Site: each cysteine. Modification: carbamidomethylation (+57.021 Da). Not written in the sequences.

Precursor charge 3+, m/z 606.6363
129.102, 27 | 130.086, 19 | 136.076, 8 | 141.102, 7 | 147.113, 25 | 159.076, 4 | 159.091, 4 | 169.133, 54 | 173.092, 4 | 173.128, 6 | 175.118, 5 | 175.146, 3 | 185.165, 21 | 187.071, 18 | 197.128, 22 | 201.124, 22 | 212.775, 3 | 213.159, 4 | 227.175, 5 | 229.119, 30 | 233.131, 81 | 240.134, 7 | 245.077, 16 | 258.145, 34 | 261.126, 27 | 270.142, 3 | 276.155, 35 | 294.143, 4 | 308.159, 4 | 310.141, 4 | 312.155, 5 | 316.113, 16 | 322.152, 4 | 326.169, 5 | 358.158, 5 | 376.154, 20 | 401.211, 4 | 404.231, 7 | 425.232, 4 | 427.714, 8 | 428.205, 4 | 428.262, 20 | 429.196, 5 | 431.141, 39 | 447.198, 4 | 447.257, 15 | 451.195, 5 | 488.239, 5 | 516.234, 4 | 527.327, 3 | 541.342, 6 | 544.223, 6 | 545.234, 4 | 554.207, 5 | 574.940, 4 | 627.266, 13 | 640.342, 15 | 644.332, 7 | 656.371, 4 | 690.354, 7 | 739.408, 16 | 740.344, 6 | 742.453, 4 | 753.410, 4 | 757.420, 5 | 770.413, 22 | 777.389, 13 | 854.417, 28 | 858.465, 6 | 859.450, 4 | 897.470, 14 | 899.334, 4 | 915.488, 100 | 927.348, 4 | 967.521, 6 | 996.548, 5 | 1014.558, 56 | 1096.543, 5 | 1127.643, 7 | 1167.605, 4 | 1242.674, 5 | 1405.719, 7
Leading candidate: M[+15.9949]LDAEDIVGTLRPDEK
Assignment confidence: 99%
Formula: C76H128N20O29S
Mass error: -0.3 ppm
Matched intensity: 68%
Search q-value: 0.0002
Protein match: Actinin alpha 4 (Actn4, E9Q2W9)
Location: 241-256
Taxon: Mus musculus
Observed mass: 1816.887 Da
Ion assignments: y1 = 147.113; y2 = 276.155; y4 = 488.239; y5 = 644.332; y6 = 757.420; y7 = 858.465; y8 = 915.488; y9 = 1014.558; y10 = 1127.643; y11 = 1242.674; b2 = 261.126; b3 = 376.154; y1-H2O = 129.102; y1-NH3 = 130.086; y2-H2O = 258.145; y6-H2O = 739.408; y8-H2O = 897.470; y9-H2O = 996.548; b2-CH4SO = 197.128; b3-CH4SO = 312.155; b6-CH4SO = 627.266; b7-CH4SO = 740.344; a2 = 233.131; int. GT = 159.076; int. IV-CO = 185.165; int. DA = 187.071; int. LD-CO = 201.124; int. IV = 213.159; int. LD = 229.119; int. ED = 245.077; int. DAE = 316.113; int. EDI = 358.158; int. GTLR = 428.262; int. LDAE = 429.196; int. DAED = 431.141

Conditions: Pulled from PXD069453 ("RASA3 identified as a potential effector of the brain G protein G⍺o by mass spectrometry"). Origin (species): Mus musculus. Recorded for this sample: material: whole brain lysate immunoprecipitate; treatment: anti-Gαo IP, GTPγS; dose: 100 µM nucleotide; extract: gel plug in-gel tryptic digest. The proteins had been digested by trypsin. Instrument used: Q Exactive Plus. Fragmentation used: HCD.